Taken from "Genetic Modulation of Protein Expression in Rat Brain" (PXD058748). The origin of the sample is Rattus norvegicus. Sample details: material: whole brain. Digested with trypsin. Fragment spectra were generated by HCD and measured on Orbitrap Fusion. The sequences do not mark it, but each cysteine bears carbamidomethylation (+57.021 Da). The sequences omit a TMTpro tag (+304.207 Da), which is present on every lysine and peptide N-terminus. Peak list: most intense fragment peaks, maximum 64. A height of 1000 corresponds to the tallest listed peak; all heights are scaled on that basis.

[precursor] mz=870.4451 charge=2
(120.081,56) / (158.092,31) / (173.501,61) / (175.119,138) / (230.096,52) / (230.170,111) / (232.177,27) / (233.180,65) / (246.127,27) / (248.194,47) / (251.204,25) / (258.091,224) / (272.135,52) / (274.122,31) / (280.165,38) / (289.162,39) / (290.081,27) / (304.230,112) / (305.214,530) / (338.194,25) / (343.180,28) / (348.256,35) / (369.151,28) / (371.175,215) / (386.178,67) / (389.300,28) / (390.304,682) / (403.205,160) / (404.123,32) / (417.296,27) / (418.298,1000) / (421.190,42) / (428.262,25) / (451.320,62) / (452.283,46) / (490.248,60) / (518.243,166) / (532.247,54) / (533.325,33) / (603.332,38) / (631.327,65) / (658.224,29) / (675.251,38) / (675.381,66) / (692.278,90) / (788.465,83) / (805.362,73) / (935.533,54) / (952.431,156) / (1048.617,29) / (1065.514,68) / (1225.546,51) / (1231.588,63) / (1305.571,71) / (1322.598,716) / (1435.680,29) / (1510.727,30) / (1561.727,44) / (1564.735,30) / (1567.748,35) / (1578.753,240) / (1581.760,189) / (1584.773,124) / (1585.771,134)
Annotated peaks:
immonium F	120.081
y1-NH3+	158.092
y1+	175.119
internal-PC-CO	230.096
internal-CI-CO	246.127
internal-PC	258.091
y2-NH3+	272.135
internal-CI	274.122
y2+	289.162
internal-CE	290.081
intact tag	305.214
internal-PCI	371.175
y3-NH3+	386.178
a1+	390.304
y3+	403.205
internal-CEN	404.123
b1+	418.298
internal-CIF	421.190
internal-PCIF	518.243
y4+	532.247
internal-PCIFI	631.327
y5-NH3+	675.251
b3+	675.381
y5+	692.278
b4+	788.465
y6+	805.362
b5+	935.533
y7+	952.431
b6+	1048.617
y8+	1065.514
y9+	1225.546
y10-NH3+	1305.571
y10+	1322.598
Best candidate: LPCIFICENNR [99%]
Modified residues: only the fixed ones
Chemical formula: C69[13C]7H123N19[15N]2O21S2
Calculated monoisotopic mass: 1738.8819 Da
Order taken from the database: none